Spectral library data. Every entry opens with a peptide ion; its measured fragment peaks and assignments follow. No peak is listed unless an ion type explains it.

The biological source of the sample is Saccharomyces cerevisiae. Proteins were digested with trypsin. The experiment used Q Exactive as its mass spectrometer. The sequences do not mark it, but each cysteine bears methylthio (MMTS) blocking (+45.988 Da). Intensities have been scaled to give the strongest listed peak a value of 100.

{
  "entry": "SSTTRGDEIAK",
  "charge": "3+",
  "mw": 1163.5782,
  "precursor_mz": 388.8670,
  "ions": [[84.04, 34, "Imm-E-H2O"], [84.08, 80, "Imm-K-NH3"], [86.10, 71, "Imm-L/I"], [102.06, 40, "Imm-E"], [112.09, 7, "Imm-R-NH3"], [129.10, 100, "y1-H2O"], [130.09, 45, "y1-NH3"], [147.08, 62, "a2"], [147.11, 72, "y1"], [157.06, 4, "b2-H2O"], [175.07, 27, "b2"], [200.14, 8, "y2-H2O"], [218.15, 49, "y2"], [331.23, 4, "y3"], [445.24, 15, "y8^2"], [460.28, 13, "y4"], [495.76, 38, "y9^2"], [530.27, 4, "y10-H2O^2"], [539.28, 33, "y10^2"]]
}
Estimated confidence: 99%

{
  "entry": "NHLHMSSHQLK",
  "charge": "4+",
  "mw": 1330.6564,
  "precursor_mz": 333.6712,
  "ions": [[101.07, 15, "Imm-Q"], [104.05, 35, "Imm-M"], [110.07, 100, "Imm-H"], [129.10, 43, "y1-H2O"], [130.09, 22, "y1-NH3"], [147.11, 26, "y1"], [197.10, 3, "int. SH-CO"], [223.15, 3, "int. HL-CO"], [225.10, 2, "int. SH"], [235.08, 13, "b2-NH3"], [251.15, 11, "int. HL"], [251.63, 3, "b4^2"], [252.11, 17, "b2"], [260.20, 4, "y2"], [266.12, 7, "int. HQ"], [269.11, 2, "int. HM"], [306.68, 3, "y5^2"], [341.68, 3, "y6-NH3^2"], [348.16, 4, "b3-NH3"], [350.19, 8, "y6^2"], [365.19, 8, "b3"], [370.24, 9, "y3-H2O"], [371.23, 16, "y3-NH3"], [388.21, 2, "int. HLH"], [388.25, 4, "y3"], [415.71, 3, "y7^2"], [440.19, 9, "int. SSHQ"], [502.25, 3, "b4"], [525.32, 3, "y4"], [612.34, 3, "y5"], [682.35, 3, "y6-NH3"], [699.37, 9, "y6"]]
}
Estimated confidence: 99%

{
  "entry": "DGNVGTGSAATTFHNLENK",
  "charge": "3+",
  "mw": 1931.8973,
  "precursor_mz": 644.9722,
  "ions": [[147.11, 42, "y1"], [159.08, 8, "int. GT"], [173.06, 23, "b2"], [198.09, 9, "int. GTG-H2O"], [215.14, 45, "int. LE-CO"], [216.10, 10, "int. GTG"], [243.13, 27, "int. LE"], [244.13, 13, "y2-NH3"], [261.16, 26, "y2"], [269.09, 27, "b3-H2O"], [287.10, 100, "b3"], [372.19, 8, "y3-H2O"], [503.29, 8, "y4"], [617.33, 25, "y5"], [695.35, 11, "y13^2"], [754.39, 14, "y6"], [774.38, 14, "y15^2"], [815.41, 11, "y16-NH3^2"], [901.46, 25, "y7"], [1002.50, 15, "y8"], [1103.56, 42, "y9"], [1174.59, 28, "y10"]]
}
Estimated confidence: 99%

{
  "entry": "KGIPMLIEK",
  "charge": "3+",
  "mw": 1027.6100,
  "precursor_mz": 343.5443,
  "ions": [[74.06, 7, "y1^2"], [84.04, 43, "Imm-E-H2O"], [84.08, 26, "Imm-K-NH3"], [86.10, 100, "Imm-L/I"], [102.06, 5, "Imm-E"], [104.05, 18, "Imm-M"], [129.10, 19, "y1-H2O"], [130.09, 10, "y1-NH3"], [147.11, 20, "y1"], [258.14, 14, "y2-H2O"], [276.15, 10, "y2"], [299.21, 11, "b3"], [368.27, 3, "a4"], [389.24, 13, "y3"], [396.26, 12, "b4"], [502.32, 8, "y4"], [527.30, 10, "b5"]]
}
Estimated confidence: 99%

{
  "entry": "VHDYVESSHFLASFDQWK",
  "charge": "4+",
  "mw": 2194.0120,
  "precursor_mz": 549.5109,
  "ions": [[159.09, 47, "Imm-W"], [237.13, 63, "b2"], [244.09, 24, "int. DQ"], [333.19, 65, "y2"], [352.16, 52, "b3"], [444.22, 27, "y3-NH3"], [487.23, 20, "a4"], [515.23, 63, "b4"], [527.73, 18, "b9^2"], [576.27, 100, "y4"], [601.26, 27, "b10^2"], [614.29, 21, "b5"], [723.34, 25, "y5"], [810.38, 22, "y6"]]
}
Estimated confidence: 99%

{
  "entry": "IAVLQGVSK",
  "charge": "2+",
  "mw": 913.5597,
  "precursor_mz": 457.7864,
  "ions": [[72.08, 36, "Imm-V"], [84.04, 3, "Imm-Q-NH3"], [84.08, 55, "Imm-K-NH3"], [86.10, 100, "Imm-L/I"], [101.07, 2, "Imm-Q"], [101.11, 6, "Imm-K"], [129.10, 52, "y1-H2O"], [130.09, 2, "y1-NH3"], [147.11, 6, "y1"], [157.13, 22, "a2"], [185.13, 24, "b2"], [234.14, 3, "y2"], [284.19, 3, "b3"], [390.23, 7, "y4"], [398.24, 3, "int. VLQG"], [518.29, 6, "y5"], [631.37, 14, "y6"], [730.44, 15, "y7"], [801.48, 15, "y8"]]
}
Estimated confidence: 99%